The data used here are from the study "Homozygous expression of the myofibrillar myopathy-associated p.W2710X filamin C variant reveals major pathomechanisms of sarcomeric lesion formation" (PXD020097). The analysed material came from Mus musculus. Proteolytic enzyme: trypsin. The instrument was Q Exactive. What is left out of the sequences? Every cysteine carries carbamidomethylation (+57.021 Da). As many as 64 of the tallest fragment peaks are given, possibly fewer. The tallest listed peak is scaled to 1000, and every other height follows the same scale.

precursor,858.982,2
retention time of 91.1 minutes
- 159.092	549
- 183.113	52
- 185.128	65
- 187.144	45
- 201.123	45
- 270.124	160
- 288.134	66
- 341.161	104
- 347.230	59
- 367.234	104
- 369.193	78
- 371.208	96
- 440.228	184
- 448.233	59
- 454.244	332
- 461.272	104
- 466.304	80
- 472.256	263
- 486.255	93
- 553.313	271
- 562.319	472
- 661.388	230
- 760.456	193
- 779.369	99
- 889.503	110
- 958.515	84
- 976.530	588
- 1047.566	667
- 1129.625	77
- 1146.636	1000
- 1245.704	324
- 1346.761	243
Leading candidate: LAWTVVASEVVTNSLK [confident, 99%]
Mods: none | Elemental formula: C78H129N19O24 | Calculated monoisotopic mass: 1715.9458 Da | Intensity explained: 87% | Cleavages seen: 12 of 15 | Protein match: Titin (Ttn, A2ASS6) | Position in protein: 25553-25568 | Species: Mus musculus | Precursor neutral mass: 1715.949 Da | Order taken from the database: L1-A2, S14-K16
Marked peaks:
ion	m/z
y(11)	1146.64
y(10)	1047.57
y(9)	976.53
imm(W)	159.09
y(5)	562.32
b(4)-H2O	454.24
y(12)	1245.70
b(5)-H2O	553.31
b(4)	472.26
y(13)	1346.76
y(6)	661.39
y(7)	760.46
internal WT-H2O	270.12
y(8)	889.50
y(4)	461.27
b(3)	371.21
y(9)-H2O	958.52
internal WT	288.13
b(2)	185.13
y(3)	347.23
internal TV-H2O	183.11
internal TV	201.12